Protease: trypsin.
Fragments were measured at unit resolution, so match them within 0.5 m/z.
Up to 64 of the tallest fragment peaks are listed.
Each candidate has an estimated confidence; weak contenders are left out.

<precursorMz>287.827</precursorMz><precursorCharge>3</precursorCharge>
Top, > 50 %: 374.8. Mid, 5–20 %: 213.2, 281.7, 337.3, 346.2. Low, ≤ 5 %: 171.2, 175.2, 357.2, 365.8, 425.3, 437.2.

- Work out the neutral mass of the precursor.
  Taking the proton mass 1.00728 off the m/z and then multiplying by 3 gives 860.459 Da.

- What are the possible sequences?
  * LGEHHIR - 0.99

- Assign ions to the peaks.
  171.2 b2 | 175.2 y1 | 213.2 y3 2+ | 281.7 y4 2+ | 337.3 y5-H2O 2+ | 346.2 y5 2+ | 365.8 y6-H2O 2+ | 374.8 y6 2+ | 425.3 y3 | 437.2 b4

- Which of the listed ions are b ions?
  b2 and b4.

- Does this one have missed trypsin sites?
  None present.